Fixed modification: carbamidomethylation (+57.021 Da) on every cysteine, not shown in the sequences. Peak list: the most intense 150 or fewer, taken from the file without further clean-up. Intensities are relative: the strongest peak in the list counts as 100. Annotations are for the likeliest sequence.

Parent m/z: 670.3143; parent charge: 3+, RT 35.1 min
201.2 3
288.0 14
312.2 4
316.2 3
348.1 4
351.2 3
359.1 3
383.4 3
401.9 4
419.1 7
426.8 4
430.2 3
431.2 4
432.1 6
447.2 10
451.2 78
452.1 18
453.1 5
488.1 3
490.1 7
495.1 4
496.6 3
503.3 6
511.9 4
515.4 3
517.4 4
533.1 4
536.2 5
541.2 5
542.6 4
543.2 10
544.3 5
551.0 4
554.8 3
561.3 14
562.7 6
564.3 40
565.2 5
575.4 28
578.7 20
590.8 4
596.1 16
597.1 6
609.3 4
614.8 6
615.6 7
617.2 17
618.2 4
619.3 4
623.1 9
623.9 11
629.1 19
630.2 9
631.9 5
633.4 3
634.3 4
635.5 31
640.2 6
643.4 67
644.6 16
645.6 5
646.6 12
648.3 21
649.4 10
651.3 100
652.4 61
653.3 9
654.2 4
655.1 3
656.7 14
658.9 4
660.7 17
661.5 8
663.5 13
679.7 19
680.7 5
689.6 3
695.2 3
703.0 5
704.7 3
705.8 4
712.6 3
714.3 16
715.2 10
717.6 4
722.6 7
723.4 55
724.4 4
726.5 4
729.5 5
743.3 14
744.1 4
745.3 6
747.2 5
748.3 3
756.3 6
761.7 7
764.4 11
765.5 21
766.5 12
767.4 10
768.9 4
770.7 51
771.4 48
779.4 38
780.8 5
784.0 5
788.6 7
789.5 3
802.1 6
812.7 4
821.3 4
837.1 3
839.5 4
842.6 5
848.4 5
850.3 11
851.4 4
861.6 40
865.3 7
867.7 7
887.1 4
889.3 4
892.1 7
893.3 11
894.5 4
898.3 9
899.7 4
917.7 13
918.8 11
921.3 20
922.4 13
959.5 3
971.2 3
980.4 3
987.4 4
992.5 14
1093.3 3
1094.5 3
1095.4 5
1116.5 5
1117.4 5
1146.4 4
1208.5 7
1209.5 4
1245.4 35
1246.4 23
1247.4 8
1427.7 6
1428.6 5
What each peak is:
- 447.2: y7 2+
- 451.2: y3
- 452.1: y3 isotope
- 564.3: y4
- 565.2: y4 isotope
- 623.1: b10 2+
- 629.1: b5
- 630.2: b5 isotope
- 651.3: y5
- 679.7: b11 2+
- 714.3: b12-H2O 2+
- 723.4: b12 2+
- 743.3: b6
- 744.1: b6 isotope
- 764.4: y6
- 770.7: b13-H2O 2+
- 861.6: b14 2+
- 898.3: y14 2+
- 917.7: b15 2+
- 1245.4: b10
- 1246.4: b10 isotope
Best candidate: NVNDWNDEEEISIYLR
Reliability: 99%
Could also be: nothing close
Modifications: none
Elemental formula: C87H129N23O32
Calculated monoisotopic mass: 2007.9174 Da
Matched intensity: 35%
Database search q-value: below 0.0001
Protein match: Citrate synthase (B2M23_17935, A0A1H0MUU0)
Residues: 297-312
Order taken from the database: N1-V2, N3-W5, D7-E9

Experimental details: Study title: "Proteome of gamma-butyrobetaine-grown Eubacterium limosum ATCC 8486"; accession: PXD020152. The biological source of the sample is Eubacterium limosum. Sample conditions: strain: ATCC 8486; genome: CP019962.1; material: cells; treatment: gamma-butyrobetaine as growth substrate; dose: 50 mM; medium: defined anaerobic low salt medium. Proteins were cut into peptides with trypsin. MS used: Orbitrap Fusion. Fragment m/z values are accurate only to about 0.5.